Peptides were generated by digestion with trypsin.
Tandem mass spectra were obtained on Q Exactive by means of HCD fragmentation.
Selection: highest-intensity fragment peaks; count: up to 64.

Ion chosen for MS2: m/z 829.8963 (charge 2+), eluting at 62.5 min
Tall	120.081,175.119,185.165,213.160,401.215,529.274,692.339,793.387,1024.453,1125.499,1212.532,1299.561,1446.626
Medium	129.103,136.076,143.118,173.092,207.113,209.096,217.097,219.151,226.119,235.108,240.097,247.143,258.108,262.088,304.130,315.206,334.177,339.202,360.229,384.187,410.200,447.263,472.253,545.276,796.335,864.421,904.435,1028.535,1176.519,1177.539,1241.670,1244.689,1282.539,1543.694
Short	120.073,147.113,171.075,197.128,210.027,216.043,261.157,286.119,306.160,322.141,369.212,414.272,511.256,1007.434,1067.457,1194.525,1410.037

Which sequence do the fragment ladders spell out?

Precursor: m/z 829.8963; charge: 2+; neutral mass: 1657.778 Da.

In the y series, reading runs from the C-terminus and begins at water plus a proton (19.018):
y1 175.119: +156.101 = R
y3 401.215: +226.096 = a gap that fits E + P (order open)
y4 472.253: +71.038 = A
y5 529.274: +57.021 = G
y6 692.339: +163.065 = Y
y7 793.387: +101.048 = T
y8 864.421: +71.034 = A
y9 1024.453: +160.032 = C(+57.02)
y10 1125.499: +101.046 = T
y11 1212.532: +87.033 = S
y12 1299.561: +87.029 = S
y13 1446.626: +147.065 = F
Gap from the last y ion to MH+: 212.16 = a gap that fits L/I + V (order open)

Starting from a proton (1.007), the b series reads from the N-terminus:
b2 213.160: +212.153 = a gap that fits L/I + V (order open)
b3 360.229: +147.069 = F
b4 447.263: +87.034 = S

That gives [212.153 Da]FSSTC(cam)ATYGA[226.096 Da]R; these steps do not settle the rest.

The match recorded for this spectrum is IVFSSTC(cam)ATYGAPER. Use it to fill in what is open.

IV weighs 212.152, for the gap of 212.153.
PE weighs 226.095, for the gap of 226.096.
Whole peptide: calculated 1657.777 Da, measured 1657.778.

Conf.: 99%
Assignments:
120.08 → Imm-F
136.08 → Imm-Y
173.09 → int AT
175.12 → y1+
185.17 → a2+
207.11 → int FS-CO
213.16 → b2+
217.10 → int FS-H2O
219.15 → int VF-CO
226.12 → int GAP
235.11 → int FS
247.14 → int VF
262.09 → int TC(cam)
304.13 → int FSS-H2O
322.14 → int FSS
334.18 → int VFS
360.23 → b3+
384.19 → y3-NH3+
401.22 → y3+
447.26 → b4+
472.25 → y4+
529.27 → y5+
692.34 → y6+
793.39 → y7+
864.42 → y8+
1007.43 → y9-NH3+
1024.45 → y9+
1125.50 → y10+
1194.53 → y11-H2O+
1212.53 → y11+
1282.54 → y12-NH3+
1299.56 → y12+
1446.63 → y13+